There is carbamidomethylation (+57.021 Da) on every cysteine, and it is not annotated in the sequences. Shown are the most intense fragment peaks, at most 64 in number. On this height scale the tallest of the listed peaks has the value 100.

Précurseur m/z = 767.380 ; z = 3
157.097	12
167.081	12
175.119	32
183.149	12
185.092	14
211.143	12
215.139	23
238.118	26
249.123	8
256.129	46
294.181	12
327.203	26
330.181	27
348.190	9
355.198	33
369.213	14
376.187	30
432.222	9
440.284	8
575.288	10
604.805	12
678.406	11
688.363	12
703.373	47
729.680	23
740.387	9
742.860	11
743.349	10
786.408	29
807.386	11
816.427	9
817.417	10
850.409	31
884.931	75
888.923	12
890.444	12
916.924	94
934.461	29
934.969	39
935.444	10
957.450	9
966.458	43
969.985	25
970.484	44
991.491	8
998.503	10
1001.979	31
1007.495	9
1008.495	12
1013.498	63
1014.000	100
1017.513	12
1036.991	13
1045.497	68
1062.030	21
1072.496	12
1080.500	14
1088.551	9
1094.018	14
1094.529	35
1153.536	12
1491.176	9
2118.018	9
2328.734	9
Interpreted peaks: no ion series assigned
Best candidate: not identified
Neutral mass: 2299.118 Da

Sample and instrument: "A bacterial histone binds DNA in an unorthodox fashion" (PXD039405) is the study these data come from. The digesting enzyme was trypsin. Fragmentation used: HCD.